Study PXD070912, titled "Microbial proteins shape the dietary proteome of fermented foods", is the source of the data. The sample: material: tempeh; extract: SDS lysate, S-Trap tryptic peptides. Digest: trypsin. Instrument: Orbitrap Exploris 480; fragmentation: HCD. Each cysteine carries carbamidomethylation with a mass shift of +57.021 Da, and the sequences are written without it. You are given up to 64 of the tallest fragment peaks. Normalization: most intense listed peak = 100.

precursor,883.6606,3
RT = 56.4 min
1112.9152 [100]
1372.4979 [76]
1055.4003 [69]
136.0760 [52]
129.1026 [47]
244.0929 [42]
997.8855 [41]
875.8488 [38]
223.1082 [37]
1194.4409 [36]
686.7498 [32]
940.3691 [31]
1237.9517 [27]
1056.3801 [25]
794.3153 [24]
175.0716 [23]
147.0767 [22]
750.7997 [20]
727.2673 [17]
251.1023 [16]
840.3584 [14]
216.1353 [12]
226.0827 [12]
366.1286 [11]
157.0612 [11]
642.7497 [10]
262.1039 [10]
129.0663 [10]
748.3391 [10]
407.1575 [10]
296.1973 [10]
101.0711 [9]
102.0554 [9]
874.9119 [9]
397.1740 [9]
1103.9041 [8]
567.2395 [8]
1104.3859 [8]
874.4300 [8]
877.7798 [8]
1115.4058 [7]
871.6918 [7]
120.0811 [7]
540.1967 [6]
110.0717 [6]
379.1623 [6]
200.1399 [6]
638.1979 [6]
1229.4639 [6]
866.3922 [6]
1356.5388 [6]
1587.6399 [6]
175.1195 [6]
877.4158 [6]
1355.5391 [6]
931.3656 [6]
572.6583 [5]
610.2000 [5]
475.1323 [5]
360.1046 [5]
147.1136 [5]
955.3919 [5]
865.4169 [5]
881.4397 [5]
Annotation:
175.12 y1 +R
567.24 y4 +MCT
727.27 y5 +C
840.36 y6 +L
955.39 y7 +D
1115.41 y8 +C
1372.50 y10 +PC
686.75 y10²⁺
750.80 y11²⁺ +K
1587.64 y12 +S
794.32 y12²⁺
875.85 y13²⁺ +Y
940.37 y14²⁺ +E
997.89 y15²⁺ +D
1055.40 y16²⁺ +D
1112.92 y17²⁺ +D
1194.44 y18²⁺ +Y
175.07 b2 +SS
262.10 b3 +S
540.20 b5 +YD
931.37 y14-H2O²⁺
1103.90 y17-H2O²⁺
1104.39 y17-NH3²⁺
157.06 b2-H2O
244.09 b3-H2O
407.16 b4-H2O
1356.54 b12-H2O
147.08 a2
216.14 SK internal
223.11 SY-CO internal
251.10 SY internal
360.10 DDE internal
366.13 SYD internal
475.13 DDDE internal
102.06 immonium E
136.08 immonium Y
Plausible peptides: {"SSSYDDDEYSKPCCDLCMCTR": "high, 99%"}
Elemental formula: C103H157N29O43S5 | Intensity explained: 75% | Bonds covered: 16 of 20 | Measured neutral mass: 2647.960 Da | Cleavage: one end was not made by the enzyme | Stretches of unproven order: P12-C13, M18-T20